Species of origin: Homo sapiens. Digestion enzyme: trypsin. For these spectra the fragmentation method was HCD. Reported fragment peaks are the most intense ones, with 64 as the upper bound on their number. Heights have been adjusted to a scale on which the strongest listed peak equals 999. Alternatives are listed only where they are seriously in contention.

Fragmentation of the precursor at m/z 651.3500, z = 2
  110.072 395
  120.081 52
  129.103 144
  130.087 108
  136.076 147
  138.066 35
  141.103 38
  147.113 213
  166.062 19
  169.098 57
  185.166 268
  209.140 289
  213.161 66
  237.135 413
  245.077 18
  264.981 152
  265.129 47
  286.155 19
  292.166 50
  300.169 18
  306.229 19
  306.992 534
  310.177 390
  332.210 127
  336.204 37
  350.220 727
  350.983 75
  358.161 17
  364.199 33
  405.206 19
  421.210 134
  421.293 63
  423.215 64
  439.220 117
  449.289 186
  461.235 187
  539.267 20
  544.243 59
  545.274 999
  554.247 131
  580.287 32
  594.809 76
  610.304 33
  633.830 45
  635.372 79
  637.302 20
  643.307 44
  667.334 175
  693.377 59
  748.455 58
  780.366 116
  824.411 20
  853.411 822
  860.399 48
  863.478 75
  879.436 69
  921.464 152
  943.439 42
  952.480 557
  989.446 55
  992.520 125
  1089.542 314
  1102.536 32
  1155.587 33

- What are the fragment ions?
  y1 +K (147.11) | y2 +Y (310.18) | y3 +E (439.22) | y4 +D (554.25) | y5 +L (667.33) | y6 +W (853.41) | y7 +V (952.48) | y8 +H (1089.54) | y8 2+ (545.27) | y9 2+ +V (594.81) | b2 +LV (213.16) | b3 +H (350.22) | b4 +V (449.29) | b5 +W (635.37) | b6 +L (748.46) | b7 +D (863.48) | b8 +E (992.52) | b9 +Y (1155.59) | y1-H2O (129.10) | y1-NH3 (130.09) | y2-H2O (292.17) | y3-H2O (421.21) | b3-H2O (332.21) | a2 (185.17) | a4 (421.29) | int VH-CO (209.14) | int VH (237.14) | int DE (245.08) | int VW (286.16) | int WL (300.17) | int VHV (336.20) | int LDE (358.16) | int HVW (423.22) | int WLDE (544.24) | Imm-H (110.07) | Imm-Y (136.08)

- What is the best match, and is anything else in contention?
  LVHVWLDEYK
Est. probability: 99%
Other candidates: none in contention